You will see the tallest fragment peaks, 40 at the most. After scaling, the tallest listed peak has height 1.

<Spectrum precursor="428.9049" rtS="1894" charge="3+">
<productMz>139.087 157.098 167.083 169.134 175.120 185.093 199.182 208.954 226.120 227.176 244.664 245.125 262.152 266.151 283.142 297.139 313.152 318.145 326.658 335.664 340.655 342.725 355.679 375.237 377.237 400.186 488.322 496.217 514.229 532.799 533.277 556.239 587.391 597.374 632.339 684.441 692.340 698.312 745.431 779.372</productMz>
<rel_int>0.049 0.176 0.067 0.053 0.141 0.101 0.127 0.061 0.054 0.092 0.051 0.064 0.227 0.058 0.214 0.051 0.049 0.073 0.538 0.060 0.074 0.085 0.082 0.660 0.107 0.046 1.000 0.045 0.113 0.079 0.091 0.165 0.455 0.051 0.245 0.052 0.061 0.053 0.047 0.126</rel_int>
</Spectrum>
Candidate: SPQSNSPVLLSR [almost certain]
Modified residues: none | Calculated monoisotopic mass: 1283.6834 Da | Precursor error: +7.4 ppm | Intensity explained: 65% | Organism: Homo sapiens | Measured neutral mass: 1283.693 Da
Assignments: y1 at 175.120, y2 at 262.152, y3 at 375.237, y4 at 488.322, y4++ at 244.664, y5 at 587.391, y6 at 684.441, y6++ at 342.725, b2 at 185.093, b3 at 313.152, b4 at 400.186, b5 at 514.229, b7 at 698.312, y2-NH3 at 245.125, y7-H2O++ at 377.237, b2-H2O at 167.083, b5-H2O at 496.217, b8-H2O at 779.372, a2 at 157.098, LL-CO internal at 199.182, PQ internal at 226.120, LL internal at 227.176

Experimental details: The sample material stems from Homo sapiens. Proteins were digested with trypsin. These are HCD spectra.